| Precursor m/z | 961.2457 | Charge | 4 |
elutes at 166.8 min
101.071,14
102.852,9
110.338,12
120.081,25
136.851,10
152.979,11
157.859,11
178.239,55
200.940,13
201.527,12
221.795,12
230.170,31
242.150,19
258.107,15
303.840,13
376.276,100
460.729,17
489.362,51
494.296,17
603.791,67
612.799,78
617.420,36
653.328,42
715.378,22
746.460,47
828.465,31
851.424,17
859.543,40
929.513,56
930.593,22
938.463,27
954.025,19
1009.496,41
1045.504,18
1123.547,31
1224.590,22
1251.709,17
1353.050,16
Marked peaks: 101.07 imm. Q; 120.08 imm. F; 230.17 tag ion; 242.15 QI internal; 258.11 EQ internal; 376.28 y1; 489.36 y2; 617.42 y3; 746.46 y4; 851.42 b5; 859.54 y5; 930.59 y6; 938.46 b6; 954.03 y15^2; 1009.50 b7; 1123.55 b8; 1224.59 b9; 1251.71 y9
Proposed peptide: (tmt)-INSC(cam)FSANTVEQIIENLQQDGSSFALEQLK(tmt)
Posterior probability: 90%
Close rivals: none close
Formula: C161[13C]8H271N41[15N]2O56S
Explained intensity: 52%
Source protein: 3-hydroxyisobutyryl-CoA hydrolase (HIBCH, A0ABI7ZCK7)
Location: 300-329
Neutral mass: 3840.954 Da

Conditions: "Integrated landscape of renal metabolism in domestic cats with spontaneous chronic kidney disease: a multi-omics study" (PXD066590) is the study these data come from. The specimen is from Felis catus. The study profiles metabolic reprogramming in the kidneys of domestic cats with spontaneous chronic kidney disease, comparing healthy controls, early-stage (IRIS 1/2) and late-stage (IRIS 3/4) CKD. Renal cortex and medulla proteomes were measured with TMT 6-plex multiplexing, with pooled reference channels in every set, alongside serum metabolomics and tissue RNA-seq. The sample: material: kidney medulla. Protease for the digest: trypsin. Spectrometer: Orbitrap Fusion Lumos.